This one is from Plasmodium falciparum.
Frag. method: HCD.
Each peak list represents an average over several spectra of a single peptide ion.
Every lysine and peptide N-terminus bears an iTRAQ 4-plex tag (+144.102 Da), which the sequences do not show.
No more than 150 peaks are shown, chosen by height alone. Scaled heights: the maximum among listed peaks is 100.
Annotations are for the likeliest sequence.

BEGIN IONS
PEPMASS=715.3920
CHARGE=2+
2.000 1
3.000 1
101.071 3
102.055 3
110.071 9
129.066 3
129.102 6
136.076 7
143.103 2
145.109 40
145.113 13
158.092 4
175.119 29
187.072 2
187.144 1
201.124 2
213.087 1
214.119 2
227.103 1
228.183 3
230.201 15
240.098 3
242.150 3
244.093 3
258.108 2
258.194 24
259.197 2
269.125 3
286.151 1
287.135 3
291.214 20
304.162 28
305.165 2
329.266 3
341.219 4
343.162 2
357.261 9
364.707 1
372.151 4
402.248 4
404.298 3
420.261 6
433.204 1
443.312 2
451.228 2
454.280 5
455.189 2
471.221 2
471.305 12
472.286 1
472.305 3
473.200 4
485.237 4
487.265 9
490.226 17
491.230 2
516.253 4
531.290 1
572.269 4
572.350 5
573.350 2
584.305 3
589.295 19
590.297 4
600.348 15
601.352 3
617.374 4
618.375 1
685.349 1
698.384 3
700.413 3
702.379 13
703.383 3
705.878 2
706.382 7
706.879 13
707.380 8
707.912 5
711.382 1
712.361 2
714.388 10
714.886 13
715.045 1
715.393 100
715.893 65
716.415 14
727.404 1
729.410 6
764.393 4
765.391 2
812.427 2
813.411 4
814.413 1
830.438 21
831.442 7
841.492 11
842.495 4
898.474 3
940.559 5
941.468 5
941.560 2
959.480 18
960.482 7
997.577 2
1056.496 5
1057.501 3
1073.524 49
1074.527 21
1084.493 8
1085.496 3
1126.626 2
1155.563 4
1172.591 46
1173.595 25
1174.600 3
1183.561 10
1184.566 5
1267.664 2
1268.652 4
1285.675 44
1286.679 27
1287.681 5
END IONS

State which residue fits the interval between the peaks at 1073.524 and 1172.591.
The gap comes to 99.067. The residue that fits is valine (V), residue mass 99.068.

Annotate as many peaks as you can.
175.119 y1 | 304.162 y2 | 433.204 y3 | 490.226 y4 | 589.295 y5 | 702.379 y6 | 830.438 y7 | 959.480 y8 | 1073.524 y9 | 1172.591 y10 | 258.194 b1 | 357.261 b2 | 471.305 b3 | 600.348 b4 | 841.492 b6 | 940.559 b7 | 997.577 b8 | 1126.626 b9 | 158.092 y1-NH3 | 286.151 y2-H2O | 287.135 y2-NH3 | 473.200 y4-NH3 | 572.269 y5-NH3 | 685.349 y6-NH3 | 812.427 y7-H2O | 813.411 y7-NH3 | 941.468 y8-H2O | 1056.496 y9-NH3 | 1155.563 y10-NH3 | 454.280 b3-NH3 | 711.382 b5-NH3 | 230.201 a1 | 329.266 a2 | 443.312 a3 | 572.350 a4 | 706.382 prec-H2O++ | 706.879 prec-NH3++ | 715.393 prec++ | 187.072 internal GE | 214.119 internal VN | 240.098 internal EQ-H2O | 242.150 internal QI | 244.093 internal NE | 258.108 internal EQ | 341.219 internal QIV | 343.162 internal VNE | 372.151 internal NEQ | 471.221 internal VNEQ | 485.237 internal NEQI | 101.071 imm(Q) | 102.055 imm(E) | 145.109 cleaved tag | 259.197 b1 isotope | 305.165 y2 isotope | 472.305 b3 isotope | 491.230 y4 isotope | 573.350 a4 isotope | 590.297 y5 isotope | 601.352 b4 isotope | 703.383 y6 isotope | 707.380 prec-NH3++ isotope | 715.893 prec++ isotope | 814.413 y7-NH3 isotope | 831.442 y7 isotope | 842.495 b6 isotope | 941.560 b7 isotope | 960.482 y8 isotope | 1057.501 y9-NH3 isotope | 1074.527 y9 isotope | 1173.595 y10 isotope | 1174.600 y10 2nd isotope

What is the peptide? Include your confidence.
LVNEQIVGEER (0.99)